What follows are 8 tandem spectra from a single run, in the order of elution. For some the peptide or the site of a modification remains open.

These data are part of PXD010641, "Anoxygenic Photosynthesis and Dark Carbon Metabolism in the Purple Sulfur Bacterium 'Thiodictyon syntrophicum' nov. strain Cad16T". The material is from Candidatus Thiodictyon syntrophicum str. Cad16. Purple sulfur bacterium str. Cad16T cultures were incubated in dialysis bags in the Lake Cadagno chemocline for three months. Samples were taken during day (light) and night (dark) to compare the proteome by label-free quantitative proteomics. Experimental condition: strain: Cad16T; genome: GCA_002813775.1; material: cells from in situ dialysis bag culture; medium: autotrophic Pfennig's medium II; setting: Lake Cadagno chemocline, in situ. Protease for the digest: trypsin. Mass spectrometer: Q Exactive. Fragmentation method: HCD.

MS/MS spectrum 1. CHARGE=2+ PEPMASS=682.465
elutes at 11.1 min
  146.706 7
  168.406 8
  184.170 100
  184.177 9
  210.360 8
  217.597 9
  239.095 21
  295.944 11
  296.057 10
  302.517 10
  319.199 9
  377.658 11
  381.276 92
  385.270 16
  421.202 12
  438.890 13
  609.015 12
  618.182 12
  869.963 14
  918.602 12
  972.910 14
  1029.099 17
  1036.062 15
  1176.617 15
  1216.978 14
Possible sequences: unidentified

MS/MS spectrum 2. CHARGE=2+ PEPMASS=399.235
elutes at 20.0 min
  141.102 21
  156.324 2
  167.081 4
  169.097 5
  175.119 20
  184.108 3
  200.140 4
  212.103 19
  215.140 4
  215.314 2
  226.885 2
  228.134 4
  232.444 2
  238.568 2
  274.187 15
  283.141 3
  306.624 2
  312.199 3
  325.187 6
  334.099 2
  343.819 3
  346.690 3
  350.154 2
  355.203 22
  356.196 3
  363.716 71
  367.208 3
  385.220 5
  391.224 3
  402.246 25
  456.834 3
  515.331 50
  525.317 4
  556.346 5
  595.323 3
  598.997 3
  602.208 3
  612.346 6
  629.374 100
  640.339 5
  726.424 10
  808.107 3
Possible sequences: none found

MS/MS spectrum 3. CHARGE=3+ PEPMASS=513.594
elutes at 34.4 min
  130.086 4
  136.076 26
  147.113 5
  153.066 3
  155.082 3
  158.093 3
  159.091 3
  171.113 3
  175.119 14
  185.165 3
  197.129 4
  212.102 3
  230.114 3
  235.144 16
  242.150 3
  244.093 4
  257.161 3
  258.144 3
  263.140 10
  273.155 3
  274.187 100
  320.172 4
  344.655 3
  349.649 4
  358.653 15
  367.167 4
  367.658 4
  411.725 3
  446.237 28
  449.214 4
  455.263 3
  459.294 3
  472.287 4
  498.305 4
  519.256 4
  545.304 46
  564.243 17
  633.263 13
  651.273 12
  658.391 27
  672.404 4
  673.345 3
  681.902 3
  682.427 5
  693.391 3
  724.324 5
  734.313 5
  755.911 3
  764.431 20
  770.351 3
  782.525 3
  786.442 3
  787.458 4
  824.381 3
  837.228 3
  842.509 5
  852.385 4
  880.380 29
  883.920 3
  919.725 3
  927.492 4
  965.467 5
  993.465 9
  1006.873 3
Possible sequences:
#1 RYEDSTQLVGDVR with an M+1 precursor, probability 90%
Modified residues: none; Chemical formula: C64H104N20O24; Share of listed intensity explained: 66%
Fragment ions: {"y2": 274.187, "y5": 545.304, "b7": 880.380, "y4": 446.237, "y6": 658.391, "immonium Y": 136.076, "b4": 564.243, "y1": 175.119, "b5-H2O": 633.263, "b5": 651.273, "b8": 993.465, "b6-H2O": 734.313, "a8": 965.467, "a7": 852.385, "b3": 449.214, "b2": 320.172, "b6-H2O²⁺": 367.658, "y1-NH3": 158.093, "y5²⁺": 273.155, "TQ-H2O internal": 212.102, "QL internal": 242.150, "y7": 786.442, "y2-NH3": 257.161, "TQ internal": 230.114}
Further peaks fit a co-eluting peptide: VYAAYAAAVK/2 at m/z 513.78, with y1 147.113, b2 263.140, y5 459.294, y7 693.391, y8 764.431, y9 927.492

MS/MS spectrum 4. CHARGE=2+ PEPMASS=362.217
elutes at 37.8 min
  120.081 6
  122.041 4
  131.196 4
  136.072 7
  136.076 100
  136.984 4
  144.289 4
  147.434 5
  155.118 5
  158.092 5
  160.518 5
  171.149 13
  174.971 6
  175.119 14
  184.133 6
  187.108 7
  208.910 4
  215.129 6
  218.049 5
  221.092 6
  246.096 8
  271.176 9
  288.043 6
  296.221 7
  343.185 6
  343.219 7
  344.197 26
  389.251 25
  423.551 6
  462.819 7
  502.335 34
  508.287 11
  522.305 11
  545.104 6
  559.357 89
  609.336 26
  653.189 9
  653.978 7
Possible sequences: no peptide assigned

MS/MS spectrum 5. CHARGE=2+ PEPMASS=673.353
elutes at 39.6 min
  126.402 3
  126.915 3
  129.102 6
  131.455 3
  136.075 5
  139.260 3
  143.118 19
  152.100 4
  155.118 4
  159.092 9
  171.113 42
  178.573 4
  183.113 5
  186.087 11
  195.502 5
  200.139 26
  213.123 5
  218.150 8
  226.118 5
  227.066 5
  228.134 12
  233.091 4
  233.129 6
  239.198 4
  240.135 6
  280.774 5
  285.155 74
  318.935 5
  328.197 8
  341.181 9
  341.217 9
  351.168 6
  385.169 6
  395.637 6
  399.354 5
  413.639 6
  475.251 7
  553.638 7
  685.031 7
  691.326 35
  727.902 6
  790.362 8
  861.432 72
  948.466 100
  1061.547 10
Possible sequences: unidentified

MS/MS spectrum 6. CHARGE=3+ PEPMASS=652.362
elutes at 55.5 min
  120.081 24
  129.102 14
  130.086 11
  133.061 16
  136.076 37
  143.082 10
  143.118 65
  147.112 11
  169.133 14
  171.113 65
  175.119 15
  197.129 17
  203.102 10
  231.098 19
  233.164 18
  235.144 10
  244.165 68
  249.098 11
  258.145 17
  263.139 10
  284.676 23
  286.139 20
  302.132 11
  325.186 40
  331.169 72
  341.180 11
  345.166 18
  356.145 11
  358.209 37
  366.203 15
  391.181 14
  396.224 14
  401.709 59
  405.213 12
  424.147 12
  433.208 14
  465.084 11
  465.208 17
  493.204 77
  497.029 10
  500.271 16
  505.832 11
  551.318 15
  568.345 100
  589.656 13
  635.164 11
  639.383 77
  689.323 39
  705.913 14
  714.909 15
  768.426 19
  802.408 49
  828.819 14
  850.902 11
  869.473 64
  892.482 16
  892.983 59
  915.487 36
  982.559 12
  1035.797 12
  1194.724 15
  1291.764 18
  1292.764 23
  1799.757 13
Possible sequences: none found

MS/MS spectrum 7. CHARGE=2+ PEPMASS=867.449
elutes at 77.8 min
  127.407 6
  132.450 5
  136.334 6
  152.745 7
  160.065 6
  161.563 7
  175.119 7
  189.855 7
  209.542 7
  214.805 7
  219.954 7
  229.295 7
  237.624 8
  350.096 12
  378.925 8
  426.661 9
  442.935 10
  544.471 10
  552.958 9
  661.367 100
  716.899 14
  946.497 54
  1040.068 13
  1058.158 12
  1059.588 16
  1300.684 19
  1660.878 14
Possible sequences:
#1 VAQASAM[+15.9949]LGLDPFLER, probability 90%
Modified residues: oxidation on M7; Chemical formula: C76H124N20O24S; Share of listed intensity explained: 50%
Fragment ions: {"y5": 661.367, "y8": 946.497, "y12-CH4SO": 1300.684, "y9": 1059.588, "y1": 175.119}

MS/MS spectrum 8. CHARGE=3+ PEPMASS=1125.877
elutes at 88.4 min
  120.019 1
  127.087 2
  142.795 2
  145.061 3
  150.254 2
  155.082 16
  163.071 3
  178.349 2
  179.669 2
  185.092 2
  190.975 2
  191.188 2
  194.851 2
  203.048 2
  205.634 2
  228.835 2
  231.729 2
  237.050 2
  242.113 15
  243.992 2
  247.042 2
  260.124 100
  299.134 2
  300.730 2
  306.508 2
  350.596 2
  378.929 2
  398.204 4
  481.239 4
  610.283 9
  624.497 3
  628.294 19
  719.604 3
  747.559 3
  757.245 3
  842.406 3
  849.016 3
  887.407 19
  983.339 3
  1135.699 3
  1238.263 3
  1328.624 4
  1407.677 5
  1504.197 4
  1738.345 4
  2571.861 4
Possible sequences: no peptide assigned